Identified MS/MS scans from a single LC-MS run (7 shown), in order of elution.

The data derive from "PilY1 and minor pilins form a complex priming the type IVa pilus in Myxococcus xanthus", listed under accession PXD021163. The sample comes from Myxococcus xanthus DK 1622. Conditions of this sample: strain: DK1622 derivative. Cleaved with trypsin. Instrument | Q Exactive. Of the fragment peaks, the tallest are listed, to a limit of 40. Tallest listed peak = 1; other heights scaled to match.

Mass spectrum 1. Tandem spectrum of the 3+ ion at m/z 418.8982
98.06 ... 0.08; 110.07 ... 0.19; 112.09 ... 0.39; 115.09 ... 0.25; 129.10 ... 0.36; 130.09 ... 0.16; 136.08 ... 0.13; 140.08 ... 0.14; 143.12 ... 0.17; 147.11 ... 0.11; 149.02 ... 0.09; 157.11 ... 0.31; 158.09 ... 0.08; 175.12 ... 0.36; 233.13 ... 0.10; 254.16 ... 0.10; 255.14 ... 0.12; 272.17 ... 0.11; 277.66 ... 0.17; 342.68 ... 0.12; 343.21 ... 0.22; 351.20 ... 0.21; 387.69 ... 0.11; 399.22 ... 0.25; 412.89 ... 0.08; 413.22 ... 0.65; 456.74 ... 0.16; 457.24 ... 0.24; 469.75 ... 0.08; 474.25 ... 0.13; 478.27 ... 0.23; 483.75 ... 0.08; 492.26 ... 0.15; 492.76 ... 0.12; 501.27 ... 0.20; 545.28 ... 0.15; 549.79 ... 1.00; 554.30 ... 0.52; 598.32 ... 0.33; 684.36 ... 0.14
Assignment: RPYGARPNAPR (almost certain, 99%)
Elemental formula: C54H87N21O14 | Calculated monoisotopic mass: 1253.6741 Da | Precursor neutral mass: 1253.673 Da | Order not fixed by the main ion series: Y3-G4, P7-N8
Fragment assignments: 175.12 y1, 272.17 y2, 343.21 y3, 554.30 y5, 277.66 y5 2+, 501.27 y9 2+, 549.79 y10 2+, 254.16 b2, 474.25 b4, 545.28 b5, 351.20 b6 2+, 456.74 b8 2+, 492.26 b9 2+, 157.11 y1-H2O, 158.09 y1-NH3, 255.14 y2-NH3, 492.76 y9-NH3 2+, 399.22 b3-H2O, 684.36 b6-NH3, 342.68 b6-NH3 2+, 483.75 b9-NH3 2+, 412.89 precursor-H2O 3+, 413.22 precursor-NH3 3+, 112.09 imm. R-NH3, 136.08 imm. Y

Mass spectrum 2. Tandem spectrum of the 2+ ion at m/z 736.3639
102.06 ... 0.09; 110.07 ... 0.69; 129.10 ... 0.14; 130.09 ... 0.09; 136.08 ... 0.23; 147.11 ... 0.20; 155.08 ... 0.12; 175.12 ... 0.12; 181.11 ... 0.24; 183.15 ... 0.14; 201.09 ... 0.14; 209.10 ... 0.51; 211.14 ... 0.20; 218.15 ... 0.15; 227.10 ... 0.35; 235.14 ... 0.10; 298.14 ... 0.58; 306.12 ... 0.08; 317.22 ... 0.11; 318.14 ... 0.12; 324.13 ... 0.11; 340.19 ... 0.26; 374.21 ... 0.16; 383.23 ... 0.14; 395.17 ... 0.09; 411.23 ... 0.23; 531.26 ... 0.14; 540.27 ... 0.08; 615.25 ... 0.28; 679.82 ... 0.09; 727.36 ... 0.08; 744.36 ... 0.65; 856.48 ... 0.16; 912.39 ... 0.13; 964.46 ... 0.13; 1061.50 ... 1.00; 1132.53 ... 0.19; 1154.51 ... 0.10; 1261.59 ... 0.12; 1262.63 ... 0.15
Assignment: LPEAPGYPASDAQR (almost certain, 99%)
Elemental formula: C64H98N18O22 | Calculated monoisotopic mass: 1470.7103 Da | Precursor neutral mass: 1470.713 Da | Order not fixed by the main ion series: G6-Y7, P8-D11, A12-Q13
Fragment assignments: 175.12 y1, 374.21 y3, 744.36 y7, 964.46 y9, 1061.50 y10, 531.26 y10 2+, 1132.53 y11, 1261.59 y12, 679.82 y13 2+, 211.14 b2, 340.19 b3, 411.23 b4, 183.15 a2, 383.23 a4, 727.36 precursor-H2O 2+, 155.08 internal PG, 201.09 internal EA, 227.10 internal PE, 298.14 internal PEA, 318.14 internal PGY, 102.06 imm. E, 136.08 imm. Y

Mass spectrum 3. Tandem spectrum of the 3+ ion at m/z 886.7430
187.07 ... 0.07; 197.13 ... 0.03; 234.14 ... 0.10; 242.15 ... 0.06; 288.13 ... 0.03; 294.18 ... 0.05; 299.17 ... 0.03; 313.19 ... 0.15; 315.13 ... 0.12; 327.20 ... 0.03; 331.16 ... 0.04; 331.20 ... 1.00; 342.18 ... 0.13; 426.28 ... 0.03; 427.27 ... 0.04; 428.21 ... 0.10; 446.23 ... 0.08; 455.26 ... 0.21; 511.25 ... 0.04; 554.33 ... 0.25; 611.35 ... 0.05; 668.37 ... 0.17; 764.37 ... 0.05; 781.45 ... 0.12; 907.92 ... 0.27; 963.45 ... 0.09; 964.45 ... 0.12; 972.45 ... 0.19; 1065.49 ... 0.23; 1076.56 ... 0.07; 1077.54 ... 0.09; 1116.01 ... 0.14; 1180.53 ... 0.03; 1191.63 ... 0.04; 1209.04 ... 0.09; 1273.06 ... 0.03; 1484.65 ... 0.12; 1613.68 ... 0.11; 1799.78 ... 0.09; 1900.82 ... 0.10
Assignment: LGAGETWEGATQEERPEEEIDPSK (highly likely, 90%)
Elemental formula: C112H172N30O45 | Calculated monoisotopic mass: 2657.2093 Da | Precursor neutral mass: 2657.207 Da | Order not fixed by the main ion series: L1-A3, W7-E8, G9-A10, T11-I20, S23-K24
Fragment assignments: 234.14 y2, 331.20 y3, 446.23 y4, 907.92 y16 2+, 1065.49 y18 2+, 1116.01 y19 2+, 1180.53 y20 2+, 1209.04 y21 2+, 242.15 b3, 299.17 b4, 428.21 b5, 972.45 b10, 313.19 y3-H2O, 963.45 y17-H2O 2+, 511.25 b6-H2O, 187.07 internal GE, 288.13 internal TW, 315.13 internal GAGE

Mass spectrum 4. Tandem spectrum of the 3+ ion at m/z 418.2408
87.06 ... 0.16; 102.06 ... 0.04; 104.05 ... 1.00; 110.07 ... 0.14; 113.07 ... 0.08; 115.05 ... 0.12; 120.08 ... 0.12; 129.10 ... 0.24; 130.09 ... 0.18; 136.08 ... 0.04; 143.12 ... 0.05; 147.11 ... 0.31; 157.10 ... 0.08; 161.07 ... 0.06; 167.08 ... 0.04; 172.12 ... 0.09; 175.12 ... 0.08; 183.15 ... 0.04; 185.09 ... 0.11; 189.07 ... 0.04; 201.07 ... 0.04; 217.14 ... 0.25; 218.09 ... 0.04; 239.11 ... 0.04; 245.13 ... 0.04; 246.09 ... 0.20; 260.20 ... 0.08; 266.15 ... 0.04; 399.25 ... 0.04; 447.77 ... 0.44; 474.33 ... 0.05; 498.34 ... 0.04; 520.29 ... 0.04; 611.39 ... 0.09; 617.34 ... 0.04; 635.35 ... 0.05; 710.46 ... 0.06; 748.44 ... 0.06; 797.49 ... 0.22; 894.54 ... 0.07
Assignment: GGMLPSVHTLLK (almost certain, 99%)
Elemental formula: C56H97N15O15S | Calculated monoisotopic mass: 1251.7009 Da | Precursor neutral mass: 1251.701 Da | Order not fixed by the main ion series: T9-L10
Fragment assignments: 147.11 y1, 260.20 y2, 474.33 y4, 611.39 y5, 710.46 y6, 797.49 y7, 399.25 y7 2+, 894.54 y8, 447.77 y8 2+, 115.05 b2, 246.09 b3, 129.10 y1-H2O, 130.09 y1-NH3, 87.06 a2, 218.09 a3, 157.10 internal PS-CO, 161.07 internal GM-CO, 167.08 internal PS-H2O, 185.09 internal PS, 189.07 internal GM, 217.14 internal ML-CO, 239.11 internal HT, 245.13 internal ML, 635.35 internal PSVHTL, 104.05 imm. M, 110.07 imm. H

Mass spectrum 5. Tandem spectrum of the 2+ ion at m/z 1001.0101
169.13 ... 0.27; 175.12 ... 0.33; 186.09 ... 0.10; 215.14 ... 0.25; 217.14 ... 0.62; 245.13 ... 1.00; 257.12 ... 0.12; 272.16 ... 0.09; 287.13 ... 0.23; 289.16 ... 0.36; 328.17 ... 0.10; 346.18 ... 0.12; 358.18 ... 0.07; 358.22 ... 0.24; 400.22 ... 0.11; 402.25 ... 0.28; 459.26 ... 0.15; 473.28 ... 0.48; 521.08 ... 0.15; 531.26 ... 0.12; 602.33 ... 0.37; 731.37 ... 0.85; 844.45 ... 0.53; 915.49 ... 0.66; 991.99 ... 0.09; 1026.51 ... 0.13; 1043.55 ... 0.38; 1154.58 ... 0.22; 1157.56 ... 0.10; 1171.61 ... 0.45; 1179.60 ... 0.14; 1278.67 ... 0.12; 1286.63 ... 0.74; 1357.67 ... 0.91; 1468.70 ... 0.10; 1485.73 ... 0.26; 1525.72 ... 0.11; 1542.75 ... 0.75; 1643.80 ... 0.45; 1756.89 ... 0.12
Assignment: IMLTGQADQQAIEEAINR (almost certain, 99%)
Elemental formula: C83H141N25O30S | Calculated monoisotopic mass: 1999.9997 Da | Precursor neutral mass: 2000.006 Da | Order not fixed by the main ion series: I1-M2
Fragment assignments: 175.12 y1, 289.16 y2, 402.25 y3, 473.28 y4, 602.33 y5, 731.37 y6, 844.45 y7, 915.49 y8, 1043.55 y9, 1171.61 y10, 1286.63 y11, 1357.67 y12, 1485.73 y13, 1542.75 y14, 1643.80 y15, 1756.89 y16, 245.13 b2, 358.22 b3, 459.26 b4, 1157.56 b11, 1026.51 y9-NH3, 1154.58 y10-NH3, 1468.70 y13-NH3, 1525.72 y14-NH3, 217.14 a2, 186.09 internal GQ, 215.14 internal LT, 257.12 internal QQ, 272.16 internal LTG, 287.13 internal TGQ, 328.17 internal MLT-H2O, 346.18 internal MLT, 400.22 internal LTGQ

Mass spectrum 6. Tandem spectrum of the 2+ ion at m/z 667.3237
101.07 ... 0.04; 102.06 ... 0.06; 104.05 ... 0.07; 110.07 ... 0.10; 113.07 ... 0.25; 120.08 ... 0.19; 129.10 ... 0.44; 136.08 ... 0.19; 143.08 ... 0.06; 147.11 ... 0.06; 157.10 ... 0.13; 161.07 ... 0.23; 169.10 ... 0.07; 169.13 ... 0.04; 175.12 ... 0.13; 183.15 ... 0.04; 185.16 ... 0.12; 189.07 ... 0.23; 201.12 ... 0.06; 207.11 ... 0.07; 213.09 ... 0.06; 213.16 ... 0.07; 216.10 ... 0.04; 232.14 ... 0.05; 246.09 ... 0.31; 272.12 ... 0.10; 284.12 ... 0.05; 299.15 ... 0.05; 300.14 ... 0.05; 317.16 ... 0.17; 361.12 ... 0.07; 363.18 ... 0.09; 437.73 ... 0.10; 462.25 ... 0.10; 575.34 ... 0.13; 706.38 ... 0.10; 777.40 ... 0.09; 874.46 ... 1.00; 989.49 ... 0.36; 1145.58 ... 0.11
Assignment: GMGVDPAMLVMGR (almost certain, 99%)
Elemental formula: C55H96N16O16S3 | Calculated monoisotopic mass: 1332.6352 Da | Precursor neutral mass: 1332.633 Da | Order not fixed by the main ion series: G1-M2
Fragment assignments: 175.12 y1, 232.14 y2, 363.18 y3, 462.25 y4, 575.34 y5, 706.38 y6, 777.40 y7, 874.46 y8, 437.73 y8 2+, 989.49 y9, 1145.58 y11, 189.07 b2, 246.09 b3, 161.07 a2, 129.10 internal GV-CO, 157.10 internal GV, 169.10 internal PA, 185.16 internal LV-CO, 213.09 internal DP, 213.16 internal LV, 272.12 internal GVD, 284.12 internal DPA, 300.14 internal PAM, 104.05 imm. M

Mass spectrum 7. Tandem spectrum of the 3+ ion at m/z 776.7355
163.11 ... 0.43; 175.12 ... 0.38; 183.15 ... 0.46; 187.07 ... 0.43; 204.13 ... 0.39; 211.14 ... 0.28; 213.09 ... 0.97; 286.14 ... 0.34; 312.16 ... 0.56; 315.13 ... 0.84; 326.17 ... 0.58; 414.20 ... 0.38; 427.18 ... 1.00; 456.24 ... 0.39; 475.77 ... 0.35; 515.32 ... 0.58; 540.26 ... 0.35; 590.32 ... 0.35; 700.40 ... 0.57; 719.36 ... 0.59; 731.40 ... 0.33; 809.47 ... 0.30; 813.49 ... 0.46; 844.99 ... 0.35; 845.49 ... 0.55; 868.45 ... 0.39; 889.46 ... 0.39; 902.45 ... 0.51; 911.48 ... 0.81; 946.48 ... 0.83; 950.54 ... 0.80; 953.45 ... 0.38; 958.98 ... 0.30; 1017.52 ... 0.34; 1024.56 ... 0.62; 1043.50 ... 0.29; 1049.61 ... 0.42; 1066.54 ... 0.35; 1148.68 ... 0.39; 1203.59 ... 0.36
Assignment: MRPGDILGALTGEAGGLEATDVGK (highly likely, 90%)
Elemental formula: C98H166N28O35S | Calculated monoisotopic mass: 2327.1791 Da | Precursor neutral mass: 2327.185 Da | Order not fixed by the main ion series: M1-A9, G12-E13, G16-L17, A19-V22, G23-K24
Fragment assignments: 204.13 y2, 590.32 y6, 719.36 y7, 889.46 y9, 946.48 y10, 1017.52 y11, 1203.59 y13, 911.48 b9, 456.24 b9 2+, 1024.56 b10, 286.14 internal GDI, 315.13 internal GEAG